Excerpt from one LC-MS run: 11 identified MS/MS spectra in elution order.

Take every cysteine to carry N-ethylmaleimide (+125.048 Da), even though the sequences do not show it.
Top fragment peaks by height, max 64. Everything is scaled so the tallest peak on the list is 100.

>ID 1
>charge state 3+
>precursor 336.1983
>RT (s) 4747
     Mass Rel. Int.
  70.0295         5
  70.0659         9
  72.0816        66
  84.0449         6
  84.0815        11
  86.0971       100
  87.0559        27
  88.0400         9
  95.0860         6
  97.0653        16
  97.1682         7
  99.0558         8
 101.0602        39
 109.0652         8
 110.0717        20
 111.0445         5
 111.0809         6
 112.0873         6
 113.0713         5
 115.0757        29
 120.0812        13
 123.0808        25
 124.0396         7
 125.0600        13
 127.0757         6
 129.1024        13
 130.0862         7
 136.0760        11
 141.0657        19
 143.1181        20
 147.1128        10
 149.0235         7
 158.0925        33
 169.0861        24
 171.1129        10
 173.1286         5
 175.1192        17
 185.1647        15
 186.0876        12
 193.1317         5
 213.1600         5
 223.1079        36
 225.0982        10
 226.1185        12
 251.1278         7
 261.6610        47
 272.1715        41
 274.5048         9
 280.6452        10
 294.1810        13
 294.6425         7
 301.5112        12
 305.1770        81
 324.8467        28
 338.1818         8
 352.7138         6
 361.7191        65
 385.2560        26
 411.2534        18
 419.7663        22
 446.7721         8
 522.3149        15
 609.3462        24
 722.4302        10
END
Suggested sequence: NAVLSHLPR (99%)
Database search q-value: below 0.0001
Ion assignments: 70.07 -> imm(P), 72.08 -> imm(V), 86.10 -> imm(L/I), 87.06 -> a1, 110.07 -> imm(H), 112.09 -> imm(R-NH3), 143.12 -> internal AV-CO, 158.09 -> a2, 171.11 -> internal AV, 175.12 -> y1, 185.16 -> internal VL-CO, 186.09 -> b2, 193.13 -> y3²⁺, 213.16 -> internal VL, 225.10 -> internal SH, 261.66 -> y4²⁺, 272.17 -> y2, 274.50 -> y7³⁺, 305.18 -> y5²⁺, 338.18 -> internal LSH, 352.71 -> y6-H2O²⁺, 361.72 -> y6²⁺, 385.26 -> y3, 411.25 -> y7²⁺, 446.77 -> y8²⁺, 522.31 -> y4, 609.35 -> y5, 722.43 -> y6

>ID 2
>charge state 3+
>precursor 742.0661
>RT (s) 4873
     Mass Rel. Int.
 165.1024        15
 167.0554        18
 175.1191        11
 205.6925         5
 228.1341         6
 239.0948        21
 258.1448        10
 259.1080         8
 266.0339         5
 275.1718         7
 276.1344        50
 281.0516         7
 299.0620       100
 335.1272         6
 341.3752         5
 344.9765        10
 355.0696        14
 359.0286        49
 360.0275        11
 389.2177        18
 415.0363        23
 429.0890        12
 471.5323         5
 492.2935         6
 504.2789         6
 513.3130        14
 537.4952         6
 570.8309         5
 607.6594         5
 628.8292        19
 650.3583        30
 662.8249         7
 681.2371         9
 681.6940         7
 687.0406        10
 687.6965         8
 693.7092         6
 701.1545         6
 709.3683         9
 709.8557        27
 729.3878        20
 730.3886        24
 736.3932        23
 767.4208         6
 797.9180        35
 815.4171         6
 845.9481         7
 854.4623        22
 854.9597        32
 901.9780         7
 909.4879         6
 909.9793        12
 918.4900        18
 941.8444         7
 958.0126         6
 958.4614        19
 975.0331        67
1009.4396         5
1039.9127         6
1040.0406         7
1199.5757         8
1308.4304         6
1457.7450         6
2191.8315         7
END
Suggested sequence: FQLQLHSTEDQKRPIQQK (90%)
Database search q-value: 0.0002
From protein: Protein hobbit (hob, Q9VZS7)
Taxon: Drosophila melanogaster
Ion assignments: 258.14 -> y2-NH3, 259.11 -> b2-NH3, 275.17 -> y2, 276.13 -> b2, 389.22 -> b3, 492.29 -> internal LQLH, 513.31 -> y8²⁺, 570.83 -> y9²⁺, 650.36 -> y16³⁺, 729.39 -> y12²⁺, 736.39 -> p-NH3³⁺, 767.42 -> b6, 797.92 -> y13²⁺, 845.95 -> b14-H2O²⁺, 854.46 -> b7, 909.49 -> y15-H2O²⁺, 909.98 -> y15-NH3²⁺, 918.49 -> y15²⁺, 975.03 -> y16²⁺, 1199.58 -> b10

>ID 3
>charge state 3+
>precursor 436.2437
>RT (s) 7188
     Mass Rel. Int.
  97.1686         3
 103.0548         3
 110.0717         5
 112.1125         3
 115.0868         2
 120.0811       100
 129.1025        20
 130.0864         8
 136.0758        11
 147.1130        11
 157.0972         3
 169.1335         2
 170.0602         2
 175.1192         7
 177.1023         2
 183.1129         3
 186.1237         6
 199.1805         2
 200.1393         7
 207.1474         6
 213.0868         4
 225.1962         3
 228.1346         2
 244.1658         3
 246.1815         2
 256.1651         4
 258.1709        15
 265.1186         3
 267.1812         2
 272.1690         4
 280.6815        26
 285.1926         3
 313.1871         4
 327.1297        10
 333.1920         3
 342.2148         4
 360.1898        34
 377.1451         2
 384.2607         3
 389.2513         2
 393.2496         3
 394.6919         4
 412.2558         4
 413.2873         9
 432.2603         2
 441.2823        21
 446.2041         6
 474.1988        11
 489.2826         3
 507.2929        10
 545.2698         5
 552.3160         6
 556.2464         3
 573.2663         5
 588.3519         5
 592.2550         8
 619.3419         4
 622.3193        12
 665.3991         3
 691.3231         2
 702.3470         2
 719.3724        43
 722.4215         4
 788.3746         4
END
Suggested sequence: GKVGVFPDNFVK (99%)
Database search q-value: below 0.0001
From protein: CIN85 and CD2AP related, isoform J (cindr, A0A0B4KI34)
Taxon: Drosophila melanogaster
Ion assignments: 120.08 -> imm(F), 129.10 -> y1-H2O, 130.09 -> y1-NH3, 147.11 -> y1, 157.10 -> internal VG, 186.12 -> b2, 213.09 -> internal PD, 246.18 -> y2, 256.17 -> internal VGV, 267.18 -> b3-H2O, 285.19 -> b3, 327.13 -> internal PDN, 342.21 -> b4, 360.19 -> y6²⁺, 377.15 -> internal DNF, 384.26 -> internal KVGV, 393.25 -> y3, 413.29 -> a5, 441.28 -> b5, 474.20 -> internal FPDN, 489.28 -> y4-H2O, 507.29 -> y4, 573.27 -> internal PDNFV, 588.35 -> b6, 622.32 -> y5, 702.35 -> y6-NH3, 719.37 -> y6

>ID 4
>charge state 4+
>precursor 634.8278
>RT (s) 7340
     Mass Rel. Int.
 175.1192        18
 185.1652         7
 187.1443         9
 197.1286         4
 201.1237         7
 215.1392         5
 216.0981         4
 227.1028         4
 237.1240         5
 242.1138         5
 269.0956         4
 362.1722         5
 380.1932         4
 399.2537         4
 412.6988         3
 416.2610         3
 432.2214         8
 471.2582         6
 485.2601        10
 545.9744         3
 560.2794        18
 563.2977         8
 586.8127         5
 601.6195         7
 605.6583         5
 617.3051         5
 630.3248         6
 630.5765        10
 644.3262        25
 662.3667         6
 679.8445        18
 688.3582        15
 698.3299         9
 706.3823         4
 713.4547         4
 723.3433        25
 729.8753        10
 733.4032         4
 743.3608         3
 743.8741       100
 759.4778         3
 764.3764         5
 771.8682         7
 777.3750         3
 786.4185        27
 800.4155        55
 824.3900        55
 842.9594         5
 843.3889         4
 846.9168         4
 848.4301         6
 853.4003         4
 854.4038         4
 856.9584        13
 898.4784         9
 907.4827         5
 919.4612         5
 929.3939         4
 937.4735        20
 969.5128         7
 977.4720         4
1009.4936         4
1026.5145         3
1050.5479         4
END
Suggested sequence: IAREEGNRFVDAQILTYQQER (99%)
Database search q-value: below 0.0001
From protein: Not1, isoform H (Not1, A0A0B4LEZ3)
Taxon: Drosophila melanogaster
Ion assignments: 175.12 -> y1, 187.14 -> internal LT-CO, 197.13 -> internal LT-H2O, 215.14 -> internal LT, 362.17 -> y5²⁺, 412.70 -> y6²⁺, 432.22 -> y3, 560.28 -> y4, 586.81 -> b10²⁺, 630.32 -> p-H2O⁴⁺, 630.58 -> p-NH3⁴⁺, 644.33 -> b11²⁺, 679.84 -> b12²⁺, 723.34 -> y5, 743.87 -> b13²⁺, 800.42 -> b14²⁺, 824.39 -> y6, 856.96 -> b15²⁺, 898.48 -> b16-H2O²⁺, 907.48 -> b16²⁺, 919.46 -> y7-H2O, 937.47 -> y7

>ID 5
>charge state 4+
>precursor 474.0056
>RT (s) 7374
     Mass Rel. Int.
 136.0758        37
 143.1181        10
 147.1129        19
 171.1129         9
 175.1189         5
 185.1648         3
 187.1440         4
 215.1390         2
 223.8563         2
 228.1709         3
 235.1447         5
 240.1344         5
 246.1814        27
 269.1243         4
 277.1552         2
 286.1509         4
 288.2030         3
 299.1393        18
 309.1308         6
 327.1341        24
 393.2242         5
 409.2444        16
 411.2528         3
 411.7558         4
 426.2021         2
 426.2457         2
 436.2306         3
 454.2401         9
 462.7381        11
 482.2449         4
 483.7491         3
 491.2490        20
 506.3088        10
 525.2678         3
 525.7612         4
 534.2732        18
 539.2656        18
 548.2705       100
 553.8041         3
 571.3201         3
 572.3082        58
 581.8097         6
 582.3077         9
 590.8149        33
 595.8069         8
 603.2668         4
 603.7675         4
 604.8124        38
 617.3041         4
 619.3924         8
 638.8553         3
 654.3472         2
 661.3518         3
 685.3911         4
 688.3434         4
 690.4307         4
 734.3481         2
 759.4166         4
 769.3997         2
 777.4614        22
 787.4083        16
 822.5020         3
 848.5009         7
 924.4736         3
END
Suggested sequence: ERPAYAVHGNILYYVK (99%)
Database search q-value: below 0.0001
From protein: Coatomer subunit alpha (alphaCOP, O77285)
Taxon: Drosophila melanogaster
Ion assignments: 136.08 -> imm(Y), 143.12 -> internal AV-CO, 147.11 -> y1, 171.11 -> internal AV, 228.17 -> y2-H2O, 246.18 -> y2, 269.12 -> b2-NH3, 277.16 -> internal LY, 286.15 -> b2, 299.14 -> internal YY-CO, 309.13 -> internal HGN, 327.13 -> internal YY, 409.24 -> y3, 426.20 -> internal YYV, 426.25 -> a4, 436.23 -> b4-H2O, 454.24 -> b4, 462.74 -> b8²⁺, 482.24 -> b9-H2O²⁺, 491.25 -> b9²⁺, 539.27 -> b10-H2O²⁺, 548.27 -> b10²⁺, 553.80 -> y9²⁺, 572.31 -> y4, 595.81 -> b11-H2O²⁺, 604.81 -> b11²⁺, 617.30 -> b5, 638.86 -> y11²⁺, 661.35 -> b12²⁺, 685.39 -> y5, 688.34 -> b6, 759.42 -> a7, 769.40 -> b7-H2O, 787.41 -> b7, 924.47 -> b8

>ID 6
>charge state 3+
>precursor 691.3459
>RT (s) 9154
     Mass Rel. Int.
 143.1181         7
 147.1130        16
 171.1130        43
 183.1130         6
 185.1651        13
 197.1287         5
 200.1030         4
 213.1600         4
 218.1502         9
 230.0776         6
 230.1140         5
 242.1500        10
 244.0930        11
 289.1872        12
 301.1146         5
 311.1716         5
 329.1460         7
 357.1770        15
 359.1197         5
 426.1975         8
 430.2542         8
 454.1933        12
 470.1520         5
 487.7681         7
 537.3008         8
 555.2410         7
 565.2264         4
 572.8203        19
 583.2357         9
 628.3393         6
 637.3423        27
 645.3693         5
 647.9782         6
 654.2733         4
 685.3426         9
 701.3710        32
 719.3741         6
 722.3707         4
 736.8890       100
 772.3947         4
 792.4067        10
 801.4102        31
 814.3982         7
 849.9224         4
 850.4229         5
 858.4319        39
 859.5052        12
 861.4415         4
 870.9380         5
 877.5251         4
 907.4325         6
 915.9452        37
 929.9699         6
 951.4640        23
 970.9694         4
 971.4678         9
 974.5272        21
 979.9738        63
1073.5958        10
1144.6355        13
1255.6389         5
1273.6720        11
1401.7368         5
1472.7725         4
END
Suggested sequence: LGADNEAQEAVDTLRAEAAK (99%)
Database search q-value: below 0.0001
From protein: Proteasome-associated protein ECM29 homolog (CG8858, Q9V677)
Taxon: Drosophila melanogaster
Ion assignments: 143.12 -> a2, 147.11 -> y1, 171.11 -> b2, 200.10 -> internal AQ, 218.15 -> y2, 230.08 -> internal DN, 242.15 -> b3, 244.09 -> internal NE, 289.19 -> y3, 301.11 -> internal ADN, 329.15 -> internal EAQ, 357.18 -> b4, 359.12 -> internal DNE, 430.25 -> y8²⁺, 454.19 -> b5-NH3, 487.77 -> y9²⁺, 537.30 -> y10²⁺, 572.82 -> y11²⁺, 583.24 -> b6-NH3, 628.34 -> y6-NH3, 637.34 -> y12²⁺, 645.37 -> y6, 654.27 -> b7-NH3, 685.34 -> p-H2O³⁺, 701.37 -> y13²⁺, 736.89 -> y14²⁺, 792.41 -> y15-H2O²⁺, 801.41 -> y15²⁺, 849.92 -> y16-NH3²⁺, 850.42 -> y16-NH3²⁺+i, 858.43 -> y16²⁺, 859.51 -> y8, 907.43 -> y17-NH3²⁺, 915.95 -> y17²⁺, 951.46 -> y18²⁺, 970.97 -> y19-H2O²⁺, 971.47 -> y19-NH3²⁺, 974.53 -> y9, 979.97 -> y19²⁺, 1073.60 -> y10, 1144.64 -> y11, 1273.67 -> y12, 1401.74 -> y13, 1472.77 -> y14

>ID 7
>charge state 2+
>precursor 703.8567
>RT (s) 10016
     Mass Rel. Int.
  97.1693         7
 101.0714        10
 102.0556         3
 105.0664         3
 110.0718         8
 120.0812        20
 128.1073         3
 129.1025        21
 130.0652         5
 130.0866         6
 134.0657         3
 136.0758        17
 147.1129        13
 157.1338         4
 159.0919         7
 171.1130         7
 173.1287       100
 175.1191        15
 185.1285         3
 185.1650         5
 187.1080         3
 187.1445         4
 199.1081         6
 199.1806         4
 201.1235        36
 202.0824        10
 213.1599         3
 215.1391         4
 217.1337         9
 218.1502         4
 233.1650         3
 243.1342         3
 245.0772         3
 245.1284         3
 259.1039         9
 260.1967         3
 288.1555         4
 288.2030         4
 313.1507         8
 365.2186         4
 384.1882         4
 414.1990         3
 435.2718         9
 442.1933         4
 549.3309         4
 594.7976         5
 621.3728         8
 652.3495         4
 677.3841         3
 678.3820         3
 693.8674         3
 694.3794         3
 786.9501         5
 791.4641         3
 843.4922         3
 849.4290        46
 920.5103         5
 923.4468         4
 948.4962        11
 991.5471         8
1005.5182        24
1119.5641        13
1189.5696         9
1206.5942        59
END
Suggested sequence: TVSNGVCSVFLR (99%)
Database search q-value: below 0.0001
From protein: Transcription elongation factor SPT5 (Spt5, Q9V460)
Taxon: Drosophila melanogaster
Ion assignments: 120.08 -> imm(F), 173.13 -> a2, 175.12 -> y1, 187.11 -> internal VS, 201.12 -> b2, 202.08 -> internal SN, 259.10 -> internal SNG, 288.16 -> b3, 288.20 -> y2, 384.19 -> b4-H2O, 435.27 -> y3, 442.19 -> b5-NH3, 594.80 -> y10-H2O²⁺, 621.37 -> y5, 849.43 -> y6, 948.50 -> y7, 1005.52 -> y8, 1119.56 -> y9, 1189.57 -> y10-NH3, 1206.59 -> y10

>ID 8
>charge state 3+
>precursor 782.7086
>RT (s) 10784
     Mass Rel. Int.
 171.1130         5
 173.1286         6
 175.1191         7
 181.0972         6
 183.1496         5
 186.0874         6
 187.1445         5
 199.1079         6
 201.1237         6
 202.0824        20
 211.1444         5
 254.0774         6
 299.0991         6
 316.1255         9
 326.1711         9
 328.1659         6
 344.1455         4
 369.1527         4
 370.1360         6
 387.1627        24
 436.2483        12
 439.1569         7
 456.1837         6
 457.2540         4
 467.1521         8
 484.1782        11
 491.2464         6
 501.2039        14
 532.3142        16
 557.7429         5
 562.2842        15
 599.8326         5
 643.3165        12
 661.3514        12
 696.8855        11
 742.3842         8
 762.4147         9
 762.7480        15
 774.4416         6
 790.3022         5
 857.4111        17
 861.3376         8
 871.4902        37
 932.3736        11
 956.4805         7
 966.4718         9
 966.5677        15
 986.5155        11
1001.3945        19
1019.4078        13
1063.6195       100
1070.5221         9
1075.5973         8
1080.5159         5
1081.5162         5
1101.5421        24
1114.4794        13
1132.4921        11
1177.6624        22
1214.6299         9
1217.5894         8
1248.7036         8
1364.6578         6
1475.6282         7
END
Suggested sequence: SDSDHFTAASLLDDPLVANTEK (99%)
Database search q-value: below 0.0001
Ion assignments: 326.17 -> internal DPL, 344.15 -> internal LDD, 436.25 -> y8²⁺, 491.25 -> y4, 501.20 -> b10-H2O²⁺, 557.74 -> b11-H2O²⁺, 562.28 -> y5, 661.35 -> y6, 774.44 -> y7, 790.30 -> b7, 861.34 -> b8, 871.49 -> y8, 932.37 -> b9, 986.52 -> y9, 1001.39 -> b10-H2O, 1019.41 -> b10, 1101.54 -> y10, 1114.48 -> b11-H2O, 1132.49 -> b11, 1214.63 -> y11, 1475.63 -> b14
Probable second peptide in the scan: NSNANPPTFFLTLK/2 at m/z 782.41, with 202.08 -> b2, 316.13 -> b3, 387.16 -> b4, 966.57 -> y8, 1063.62 -> y9, 1177.66 -> y10, 1248.70 -> y11

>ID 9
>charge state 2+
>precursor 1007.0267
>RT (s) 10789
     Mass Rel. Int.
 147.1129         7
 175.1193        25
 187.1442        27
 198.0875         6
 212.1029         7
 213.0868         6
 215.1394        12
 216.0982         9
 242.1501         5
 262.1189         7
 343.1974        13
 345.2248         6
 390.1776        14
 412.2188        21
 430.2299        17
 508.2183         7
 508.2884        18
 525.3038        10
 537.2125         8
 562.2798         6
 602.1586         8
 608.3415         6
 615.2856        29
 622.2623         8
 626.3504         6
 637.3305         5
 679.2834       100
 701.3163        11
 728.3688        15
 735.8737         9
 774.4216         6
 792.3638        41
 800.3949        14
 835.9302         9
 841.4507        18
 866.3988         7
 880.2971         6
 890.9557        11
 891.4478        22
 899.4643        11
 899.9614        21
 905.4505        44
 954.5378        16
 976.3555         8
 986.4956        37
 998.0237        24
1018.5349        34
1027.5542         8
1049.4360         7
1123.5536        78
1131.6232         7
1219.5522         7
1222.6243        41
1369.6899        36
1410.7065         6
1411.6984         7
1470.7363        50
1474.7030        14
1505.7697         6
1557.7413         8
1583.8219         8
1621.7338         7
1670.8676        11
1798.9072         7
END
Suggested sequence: TIQSLTFVHSVYEYGIR (99%)
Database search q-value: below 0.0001
From protein: Kismet, isoform C (kis, B7Z002)
Taxon: Drosophila melanogaster
Ion assignments: 175.12 -> y1, 187.14 -> a2, 198.09 -> internal QS-H2O, 215.14 -> b2, 216.10 -> internal QS, 242.15 -> internal IQ, 343.20 -> b3, 345.22 -> y3, 412.22 -> b4-H2O, 430.23 -> b4, 508.29 -> y4, 525.30 -> b5-H2O, 562.28 -> y9²⁺, 626.35 -> b6-H2O, 637.33 -> y5, 735.87 -> y12²⁺, 800.39 -> y6, 835.93 -> y14²⁺, 890.96 -> y15-H2O²⁺, 891.45 -> y15-NH3²⁺, 899.46 -> y7, 899.96 -> y15²⁺, 986.50 -> y8, 998.02 -> p-H2O²⁺, 1027.55 -> b9, 1123.55 -> y9, 1222.62 -> y10, 1369.69 -> y11, 1470.74 -> y12, 1505.77 -> b13, 1583.82 -> y13, 1670.87 -> y14, 1798.91 -> y15
Probable second peptide in the scan: FNQM[Oxidation]CDILLIGNGM[Oxidation]ER/2 at m/z 1005.96, with 262.12 -> b2, 390.18 -> b3, 508.22 -> y4, 537.21 -> b4, 622.26 -> y5, 679.28 -> y6, 792.36 -> y7, 880.30 -> b6, 905.45 -> y8, 1018.53 -> y9, 1131.62 -> y10, 1219.55 -> b9, 1474.70 -> y12, 1621.73 -> y13

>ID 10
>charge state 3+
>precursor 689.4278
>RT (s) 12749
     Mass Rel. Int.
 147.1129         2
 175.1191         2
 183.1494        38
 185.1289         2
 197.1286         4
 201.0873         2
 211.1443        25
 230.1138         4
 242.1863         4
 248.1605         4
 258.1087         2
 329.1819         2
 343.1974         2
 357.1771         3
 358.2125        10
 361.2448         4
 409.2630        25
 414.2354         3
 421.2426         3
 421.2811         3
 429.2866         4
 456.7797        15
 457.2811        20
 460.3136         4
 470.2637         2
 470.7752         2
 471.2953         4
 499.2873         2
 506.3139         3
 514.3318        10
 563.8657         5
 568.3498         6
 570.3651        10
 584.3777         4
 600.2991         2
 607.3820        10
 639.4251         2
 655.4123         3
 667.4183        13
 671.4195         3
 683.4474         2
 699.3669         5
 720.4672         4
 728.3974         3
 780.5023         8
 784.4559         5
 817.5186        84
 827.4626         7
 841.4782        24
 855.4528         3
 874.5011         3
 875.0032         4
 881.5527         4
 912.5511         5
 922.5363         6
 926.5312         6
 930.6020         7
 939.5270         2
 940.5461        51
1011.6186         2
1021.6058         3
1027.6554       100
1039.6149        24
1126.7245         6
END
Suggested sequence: IKTQIAEGVVPLPLFVITK (99%)
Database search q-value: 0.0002
From protein: DNA polymerase alpha catalytic subunit (PolA1, P26019)
Taxon: Drosophila melanogaster
Ion assignments: 147.11 -> y1, 183.15 -> internal PL-CO, 185.13 -> internal IA, 197.13 -> internal VP, 201.09 -> internal AE, 211.14 -> internal PL, 230.11 -> internal TQ, 242.19 -> b2, 248.16 -> y2, 258.11 -> internal AEG, 343.20 -> internal TQI, 357.18 -> internal AEGV, 358.21 -> internal PLF, 361.24 -> y3, 409.26 -> y7²⁺, 414.24 -> internal TQIA, 421.24 -> b8²⁺, 421.28 -> internal PLPL, 457.28 -> internal PLFV, 460.31 -> y4, 470.78 -> b9²⁺, 471.30 -> b4, 514.33 -> y9²⁺, 563.87 -> y10²⁺, 568.35 -> internal PLPLF, 570.37 -> internal PLFVI, 584.38 -> b5, 607.38 -> y5, 655.41 -> b6, 667.42 -> internal PLPLFV, 720.47 -> y6, 784.46 -> b7, 817.52 -> y7, 841.48 -> b8, 912.55 -> a9, 922.54 -> b9-H2O, 930.60 -> y8, 940.55 -> b9, 1011.62 -> a10, 1021.61 -> b10-H2O, 1027.66 -> y9, 1039.61 -> b10, 1126.72 -> y10

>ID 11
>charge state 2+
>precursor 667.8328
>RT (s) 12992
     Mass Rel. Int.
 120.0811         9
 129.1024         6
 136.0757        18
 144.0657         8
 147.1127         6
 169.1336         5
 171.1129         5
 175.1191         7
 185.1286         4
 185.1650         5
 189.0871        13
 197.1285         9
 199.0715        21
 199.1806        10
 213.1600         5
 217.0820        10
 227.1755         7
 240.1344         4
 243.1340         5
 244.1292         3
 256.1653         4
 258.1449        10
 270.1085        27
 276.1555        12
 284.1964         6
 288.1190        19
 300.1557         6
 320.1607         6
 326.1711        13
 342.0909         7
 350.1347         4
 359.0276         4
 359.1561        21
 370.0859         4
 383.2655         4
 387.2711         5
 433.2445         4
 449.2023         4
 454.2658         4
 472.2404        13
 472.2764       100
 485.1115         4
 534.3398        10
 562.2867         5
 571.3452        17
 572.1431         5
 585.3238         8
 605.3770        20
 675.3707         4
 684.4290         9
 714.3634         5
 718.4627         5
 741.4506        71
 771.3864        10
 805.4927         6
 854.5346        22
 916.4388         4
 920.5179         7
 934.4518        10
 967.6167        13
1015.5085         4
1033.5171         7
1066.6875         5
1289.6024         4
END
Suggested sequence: CWDSLAFIVR (90%)
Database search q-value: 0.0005
From protein: Golgi-specific brefeldin A-resistance guanine nucleotide exchange factor 1 (garz, A1Z8W8)
Taxon: Drosophila melanogaster
Ion assignments: 120.08 -> imm(F), 175.12 -> y1, 387.27 -> y3, 534.34 -> y4, 605.38 -> y5, 718.46 -> y6, 805.49 -> y7, 920.52 -> y8

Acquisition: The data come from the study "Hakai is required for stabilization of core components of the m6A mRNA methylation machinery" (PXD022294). Material from Drosophila melanogaster was analysed. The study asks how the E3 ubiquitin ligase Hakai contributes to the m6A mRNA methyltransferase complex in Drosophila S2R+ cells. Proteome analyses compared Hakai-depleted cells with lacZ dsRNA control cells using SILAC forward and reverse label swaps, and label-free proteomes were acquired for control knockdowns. Recorded for this sample: strain: S2R+; material: cells; genotype: control knockdown (lacZ dsRNA). Proteolysis: trypsin. The measurements used Q Exactive Plus as the mass spectrometer and HCD for fragmentation.